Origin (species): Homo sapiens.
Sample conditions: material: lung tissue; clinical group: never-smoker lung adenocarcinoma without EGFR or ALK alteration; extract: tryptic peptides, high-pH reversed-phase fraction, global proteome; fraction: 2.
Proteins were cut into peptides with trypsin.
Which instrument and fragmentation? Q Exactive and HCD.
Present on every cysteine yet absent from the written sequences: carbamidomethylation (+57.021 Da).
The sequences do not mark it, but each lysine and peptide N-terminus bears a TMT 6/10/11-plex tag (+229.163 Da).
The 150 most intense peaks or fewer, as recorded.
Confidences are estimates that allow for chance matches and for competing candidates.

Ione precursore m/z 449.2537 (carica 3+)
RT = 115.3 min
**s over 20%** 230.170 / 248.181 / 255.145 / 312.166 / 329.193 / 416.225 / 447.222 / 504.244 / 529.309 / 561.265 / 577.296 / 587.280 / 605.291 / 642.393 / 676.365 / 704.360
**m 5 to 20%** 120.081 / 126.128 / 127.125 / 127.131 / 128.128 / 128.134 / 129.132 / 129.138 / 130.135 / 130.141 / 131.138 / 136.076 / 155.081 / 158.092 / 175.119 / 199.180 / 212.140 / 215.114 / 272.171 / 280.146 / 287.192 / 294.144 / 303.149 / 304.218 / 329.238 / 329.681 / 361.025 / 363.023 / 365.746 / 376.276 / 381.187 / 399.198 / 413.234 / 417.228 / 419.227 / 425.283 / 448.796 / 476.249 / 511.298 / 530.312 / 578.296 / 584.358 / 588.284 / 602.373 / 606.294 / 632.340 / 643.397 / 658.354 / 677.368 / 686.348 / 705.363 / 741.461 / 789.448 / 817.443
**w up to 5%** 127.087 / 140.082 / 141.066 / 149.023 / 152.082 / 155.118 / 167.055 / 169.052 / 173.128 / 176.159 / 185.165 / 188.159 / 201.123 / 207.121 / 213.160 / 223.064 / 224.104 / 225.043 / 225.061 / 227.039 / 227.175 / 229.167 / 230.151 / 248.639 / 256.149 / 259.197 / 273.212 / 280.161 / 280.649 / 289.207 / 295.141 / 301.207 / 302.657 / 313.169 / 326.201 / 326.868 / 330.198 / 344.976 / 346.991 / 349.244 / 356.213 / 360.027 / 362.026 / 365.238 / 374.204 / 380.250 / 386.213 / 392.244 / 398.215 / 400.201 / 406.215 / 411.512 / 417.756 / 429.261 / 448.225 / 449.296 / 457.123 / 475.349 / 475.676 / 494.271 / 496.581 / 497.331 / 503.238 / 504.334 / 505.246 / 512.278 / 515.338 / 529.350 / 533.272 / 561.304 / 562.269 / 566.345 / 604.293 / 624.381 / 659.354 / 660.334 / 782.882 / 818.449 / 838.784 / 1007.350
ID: GCGTVLLSGPR (prob. 99%)
Chemical formula: C54[13C]4H101N16[15N]O17S
Theoretical neutral mass: 1344.7387 Da
Bond coverage: 10 of 10
Protein: Large ribosomal subunit protein eL18 (RPL18, Q07020)
Position in protein: 133-143
Measured neutral mass: 1344.739 Da
Order taken from the database: none
Peak assignments:
- b4, 605.291
- y4, 416.225
- y5, 529.309
- b5, 704.360
- b4-H2O, 587.280
- a4, 577.296
- y6, 642.393
- b3, 504.244
- a5, 676.365
- y2-NH3, 255.145
- whole tag, 230.170
- y3, 329.193
- y3-NH3, 312.166
- b2, 447.222
- b5 isotope, 705.363
- b4 isotope, 606.294
- y5 isotope, 530.312
- y1, 175.119
- tag reporter, 127.131
- tag reporter, 126.128
- tag reporter, 130.135
- tag reporter, 131.138
- y4-NH3, 399.198
- b6, 817.443
- y4 isotope, 417.228
- tag reporter, 129.138
- tag reporter, 128.134
- tag reporter, 129.132
- tag reporter, 128.128
- internal LL-CO, 199.180
- a2, 419.227
- y6 isotope, 643.397
- a4 isotope, 578.296
- b1, 287.192
- tag reporter, 130.141
- y1-NH3, 158.092
- b5-H2O, 686.348
- b4-H2O isotope, 588.284
- a5 isotope, 677.368
- tag reporter, 127.125
- a3, 476.249
- y2, 272.171
- y5-H2O, 511.298
- y7, 741.461
- a6, 789.448
- internal GP, 155.081
- y5-NH3, 512.278
- b6 isotope, 818.449
- b3 isotope, 505.246
- y6-H2O, 624.381
- internal TV, 201.123
- y3-NH3 isotope, 313.169
- y3 isotope, 330.198
- internal TV-CO, 173.128
- internal LL, 227.175
- a1, 259.197
- b2 isotope, 448.225
- y2-NH3 isotope, 256.149
- internal GP-CO, 127.087
- y4-H2O, 398.215
- internal VL, 213.160
- y4-NH3 isotope, 400.201
- internal VL-CO, 185.165